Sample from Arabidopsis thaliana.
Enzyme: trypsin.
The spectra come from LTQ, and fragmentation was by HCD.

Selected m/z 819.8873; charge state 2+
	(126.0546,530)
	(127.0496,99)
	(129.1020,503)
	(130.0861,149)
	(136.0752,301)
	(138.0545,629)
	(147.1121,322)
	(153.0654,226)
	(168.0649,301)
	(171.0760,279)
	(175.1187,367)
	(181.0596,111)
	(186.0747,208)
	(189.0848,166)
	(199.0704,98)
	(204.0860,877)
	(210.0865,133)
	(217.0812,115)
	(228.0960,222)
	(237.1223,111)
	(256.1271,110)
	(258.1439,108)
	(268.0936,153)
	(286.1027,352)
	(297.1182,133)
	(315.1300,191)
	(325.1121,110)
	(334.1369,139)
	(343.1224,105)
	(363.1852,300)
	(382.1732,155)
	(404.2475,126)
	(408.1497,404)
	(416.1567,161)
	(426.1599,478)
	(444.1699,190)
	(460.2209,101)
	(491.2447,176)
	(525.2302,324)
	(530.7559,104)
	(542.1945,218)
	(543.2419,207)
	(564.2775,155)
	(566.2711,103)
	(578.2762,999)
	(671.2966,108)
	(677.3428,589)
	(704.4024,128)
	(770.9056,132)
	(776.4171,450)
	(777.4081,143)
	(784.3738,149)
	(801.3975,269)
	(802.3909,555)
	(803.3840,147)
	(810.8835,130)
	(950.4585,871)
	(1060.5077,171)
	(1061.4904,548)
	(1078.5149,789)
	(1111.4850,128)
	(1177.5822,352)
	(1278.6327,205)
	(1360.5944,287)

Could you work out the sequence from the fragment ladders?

Precursor record: m/z 819.8873 | charge 2+ | neutral mass 1637.760 Da.

y ions in order from the C-terminus, measured from water plus a proton (19.018):
y1 147.1121: +128.0943 = K
y3 363.1852: +216.0731 = a gap that could be D + T, or E + S
y4 491.2447: +128.0595 = Q
y5 578.2762: +87.0315 = S
y6 677.3428: +99.0666 = V
y7 776.4171: +99.0743 = V
y 950.4585: +174.0414 = an open gap
y 1078.5149: +128.0564 = Q
y 1177.5822: +99.0673 = V
y 1278.6327: +101.0505 = T
Step from the final y ion to the whole peptide (MH+): 360.13 = an open gap

b ions, from the N-terminus, starting at a proton (1.007):
b2 217.0812: +216.0739 = a gap that could be D + T, or E + S
b 1061.4904: +844.4092 = an open gap

Across the two ladders, b 217.0812 to the complement of y 1278.6327: 144.06 = a gap that could be G + S

That gives {216.0739}{144.06}TVQ{174.0414}VVSQ{216.0731}K; these steps do not settle the rest.

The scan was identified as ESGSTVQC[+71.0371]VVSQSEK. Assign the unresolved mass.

216.0739: ES, 216.075 by calculation
144.06: GS, 144.053 by calculation
174.0414: C[+71.0371], 174.046 by calculation
216.0731: SE, 216.075 by calculation
Whole peptide: calculated 1637.757 Da, measured 1637.760.

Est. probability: 90%
Explained peaks:
578.2762	y5
950.4585	y8
1078.5149	y9
677.3428	y6
1061.4904	b10
129.1020	y1-H2O
776.4171	y7
1177.5822	y10
147.1121	y1
363.1852	y3
543.2419	b6-H2O
1278.6327	y11
444.1699	b5-H2O
491.2447	y4
1060.5077	y9-H2O
189.0848	a2
130.0861	y1-NH3
810.8835	parent-H2O++
217.0812	b2
671.2966	b7-H2O
258.1439	y2-H2O
343.1224	b4-H2O
530.7559	y9-H2O++
460.2209	int C[+71.0371]VVS
199.0704	b2-H2O